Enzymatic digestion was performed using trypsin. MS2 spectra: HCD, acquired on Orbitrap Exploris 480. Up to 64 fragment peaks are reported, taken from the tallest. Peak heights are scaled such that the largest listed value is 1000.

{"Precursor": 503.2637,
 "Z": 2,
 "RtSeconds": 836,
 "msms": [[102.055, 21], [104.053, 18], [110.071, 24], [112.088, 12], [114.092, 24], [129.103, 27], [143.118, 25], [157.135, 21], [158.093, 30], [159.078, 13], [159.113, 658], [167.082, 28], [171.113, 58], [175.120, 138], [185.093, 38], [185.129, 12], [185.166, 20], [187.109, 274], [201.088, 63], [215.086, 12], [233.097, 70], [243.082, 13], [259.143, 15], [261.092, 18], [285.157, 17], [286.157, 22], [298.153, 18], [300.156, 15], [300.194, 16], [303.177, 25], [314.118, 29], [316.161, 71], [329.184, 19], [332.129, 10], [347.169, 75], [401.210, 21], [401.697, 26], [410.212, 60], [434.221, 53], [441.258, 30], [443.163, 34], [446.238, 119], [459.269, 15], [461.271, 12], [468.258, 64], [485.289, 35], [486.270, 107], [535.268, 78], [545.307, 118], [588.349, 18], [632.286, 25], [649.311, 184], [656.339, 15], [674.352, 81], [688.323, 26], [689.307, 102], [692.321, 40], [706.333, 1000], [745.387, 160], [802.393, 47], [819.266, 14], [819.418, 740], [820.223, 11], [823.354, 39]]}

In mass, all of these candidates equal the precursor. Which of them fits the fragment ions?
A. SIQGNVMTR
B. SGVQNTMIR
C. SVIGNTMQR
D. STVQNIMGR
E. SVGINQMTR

C
b and y ions matched in the spectrum: 2 for A, 1 for B, 10 for C, 1 for D and 6 for E.

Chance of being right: 0.99
Fragment ions: 706.333 is y6, 819.418 is y7, 159.113 is a2, 187.109 is b2, 649.311 is y5, 175.120 is y1, 689.307 is y6-NH3, 535.268 is y4, 233.097 is internal-TM, 410.212 is y7^2, 171.113 is internal-IG, 434.221 is y3, 802.393 is y7-NH3, 158.093 is y1-NH3, 401.697 is y7-NH3^2, 688.323 is y6-H2O, 632.286 is y5-NH3, 303.177 is y2, 143.118 is internal-IG-CO, 401.210 is y7-H2O^2, 104.053 is imm(M), 285.157 is internal-IGN, 300.194 is b3, 215.086 is internal-TM-H2O, 112.088 is imm(R-NH3)
Probably co-isolated: EMAEVVGDR, 2+, precursor 503.24. Ions: 261.092 is b2, 332.129 is b3, 347.169 is y3, 446.238 is y4, 545.307 is y5, 674.352 is y6, 745.387 is y7